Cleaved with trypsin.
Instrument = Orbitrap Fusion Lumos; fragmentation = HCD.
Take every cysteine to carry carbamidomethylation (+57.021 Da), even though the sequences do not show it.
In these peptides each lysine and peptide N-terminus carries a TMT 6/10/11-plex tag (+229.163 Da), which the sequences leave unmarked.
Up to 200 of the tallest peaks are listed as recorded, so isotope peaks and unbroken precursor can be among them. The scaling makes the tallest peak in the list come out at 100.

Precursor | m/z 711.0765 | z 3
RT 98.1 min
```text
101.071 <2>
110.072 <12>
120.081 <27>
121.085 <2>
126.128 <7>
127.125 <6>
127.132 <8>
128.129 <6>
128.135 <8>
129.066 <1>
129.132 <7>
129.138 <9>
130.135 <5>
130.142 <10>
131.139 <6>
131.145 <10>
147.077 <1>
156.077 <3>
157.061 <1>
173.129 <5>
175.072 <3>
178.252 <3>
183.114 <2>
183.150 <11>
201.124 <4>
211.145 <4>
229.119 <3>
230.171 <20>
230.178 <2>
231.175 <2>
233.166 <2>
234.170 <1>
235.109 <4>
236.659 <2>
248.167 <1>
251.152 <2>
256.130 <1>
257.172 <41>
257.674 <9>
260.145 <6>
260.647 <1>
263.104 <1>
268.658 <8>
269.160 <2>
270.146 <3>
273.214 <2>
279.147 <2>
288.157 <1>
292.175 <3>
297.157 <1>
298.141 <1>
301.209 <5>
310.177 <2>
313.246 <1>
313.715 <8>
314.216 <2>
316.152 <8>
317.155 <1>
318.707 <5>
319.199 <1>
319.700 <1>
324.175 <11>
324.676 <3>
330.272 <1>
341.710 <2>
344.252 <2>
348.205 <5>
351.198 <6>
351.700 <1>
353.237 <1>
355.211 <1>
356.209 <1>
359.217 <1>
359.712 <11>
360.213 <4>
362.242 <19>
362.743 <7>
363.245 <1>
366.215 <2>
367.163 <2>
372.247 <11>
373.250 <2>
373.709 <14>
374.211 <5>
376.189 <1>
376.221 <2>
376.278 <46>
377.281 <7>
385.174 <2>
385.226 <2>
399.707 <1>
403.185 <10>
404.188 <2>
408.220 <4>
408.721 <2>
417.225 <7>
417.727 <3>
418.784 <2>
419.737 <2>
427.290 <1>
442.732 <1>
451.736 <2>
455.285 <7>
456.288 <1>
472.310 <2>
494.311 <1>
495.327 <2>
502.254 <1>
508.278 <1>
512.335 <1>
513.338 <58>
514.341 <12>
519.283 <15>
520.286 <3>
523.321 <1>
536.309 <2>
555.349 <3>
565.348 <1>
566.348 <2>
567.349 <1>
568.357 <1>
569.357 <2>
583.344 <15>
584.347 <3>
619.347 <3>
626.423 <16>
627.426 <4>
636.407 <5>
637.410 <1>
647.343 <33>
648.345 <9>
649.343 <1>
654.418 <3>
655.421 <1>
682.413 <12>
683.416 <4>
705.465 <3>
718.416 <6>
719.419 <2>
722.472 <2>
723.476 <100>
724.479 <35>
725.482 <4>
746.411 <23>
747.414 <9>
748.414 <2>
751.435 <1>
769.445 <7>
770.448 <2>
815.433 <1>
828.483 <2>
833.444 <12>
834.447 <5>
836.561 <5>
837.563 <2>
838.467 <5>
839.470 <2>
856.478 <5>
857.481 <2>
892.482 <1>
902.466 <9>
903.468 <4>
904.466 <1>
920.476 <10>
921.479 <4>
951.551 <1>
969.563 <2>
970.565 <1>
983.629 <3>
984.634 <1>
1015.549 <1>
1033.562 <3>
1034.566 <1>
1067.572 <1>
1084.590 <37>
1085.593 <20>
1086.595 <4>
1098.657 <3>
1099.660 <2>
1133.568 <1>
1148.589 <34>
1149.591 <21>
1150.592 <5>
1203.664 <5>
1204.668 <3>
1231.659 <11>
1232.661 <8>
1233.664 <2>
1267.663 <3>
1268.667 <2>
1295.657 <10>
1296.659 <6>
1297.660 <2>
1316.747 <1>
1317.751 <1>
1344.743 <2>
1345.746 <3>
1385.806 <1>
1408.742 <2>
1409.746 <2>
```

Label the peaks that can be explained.
376.278 (y1 +K), 513.338 (y2 +H), 257.172 (y2^2), 626.423 (y3 +L), 313.715 (y3^2), 723.476 (y4 +P), 362.242 (y4^2), 836.561 (y5 +I), 418.784 (y5^2), 983.629 (y6 +F), 1098.657 (y7 +D), 1385.806 (y10 +SSL), 301.209 (b1 +A), 372.247 (b2 +A), 519.283 (b3 +M[Oxidation]), 647.343 (b4 +Q), 746.411 (b5 +V), 833.444 (b6 +S), 920.476 (b7 +S), 1033.562 (b8 +L), 1148.589 (b9 +D), 1295.657 (b10 +F), 1408.742 (b11 +I), 495.327 (y2-H2O), 705.465 (y4-H2O), 455.285 (b3-CH4SO), 583.344 (b4-CH4SO), 682.413 (b5-CH4SO), 769.445 (b6-CH4SO), 815.433 (b6-H2O), 856.478 (b7-CH4SO), 902.466 (b7-H2O), 969.563 (b8-CH4SO), 1015.549 (b8-H2O), 1084.590 (b9-CH4SO), 1231.659 (b10-CH4SO), 1344.743 (b11-CH4SO), 273.214 (a1), 344.252 (a2), 619.347 (a4), 718.416 (a5), 892.482 (a7), 1267.663 (a10), 147.077 (internal-SS-CO), 157.061 (internal-SS-H2O), 173.129 (internal-SL-CO), 175.072 (internal-SS), 183.114 (internal-SL-H2O), 183.150 (internal-IP-CO), 201.124 (internal-SL), 211.145 (internal-IP), 229.119 (internal-LD), 235.109 (internal-DF-CO), 251.152 (internal-LH), 263.104 (internal-DF), 270.146 (internal-SSL-H2O), 288.157 (internal-SSL), 298.141 (internal-SLD-H2O), 316.152 (internal-SLD), 348.205 (internal-PLH), 376.189 (internal-LDF), 403.185 (internal-SSLD), 101.071 (Q immonium), 110.072 (H immonium), 120.081 (F immonium), 230.171 (whole tag), 126.128 (tag reporter), 127.125 (tag reporter), 127.132 (tag reporter), 128.129 (tag reporter), 128.135 (tag reporter), 129.132 (tag reporter), 129.138 (tag reporter), 130.135 (tag reporter), 130.142 (tag reporter), 131.139 (tag reporter), 131.145 (tag reporter), 121.085 (F immonium M+1), 231.175 (whole tag M+1), 257.674 (y2^2 M+1), 314.216 (y3^2 M+1), 317.155 (internal-SLD M+1), 362.743 (y4^2 M+1), 363.245 (y4^2 M+2), 373.250 (b2 M+1), 377.281 (y1 M+1), 404.188 (internal-SSLD M+1), 456.288 (b3-CH4SO M+1), 514.341 (y2 M+1), 520.286 (b3 M+1), 584.347 (b4-CH4SO M+1), 627.426 (y3 M+1), 648.345 (b4 M+1), 649.343 (b4 M+2), 683.416 (b5-CH4SO M+1), 719.419 (a5 M+1), 724.479 (y4 M+1), 725.482 (y4 M+2), 747.414 (b5 M+1), 748.414 (b5 M+2), 770.448 (b6-CH4SO M+1), 834.447 (b6 M+1), 837.563 (y5 M+1), 857.481 (b7-CH4SO M+1), 903.468 (b7-H2O M+1), 904.466 (b7-H2O M+2), 921.479 (b7 M+1), 970.565 (b8-CH4SO M+1), 984.634 (y6 M+1), 1034.566 (b8 M+1), 1085.593 (b9-CH4SO M+1), 1086.595 (b9-CH4SO M+2), 1099.660 (y7 M+1), 1149.591 (b9 M+1), 1150.592 (b9 M+2), 1232.661 (b10-CH4SO M+1), 1233.664 (b10-CH4SO M+2), 1268.667 (a10 M+1), 1296.659 (b10 M+1), 1297.660 (b10 M+2), 1345.746 (b11-CH4SO M+1), 1409.746 (b11 M+1)

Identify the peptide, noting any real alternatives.
AAM[Oxidation]QVSSLDFIPLHK
ID confidence: confident, 99%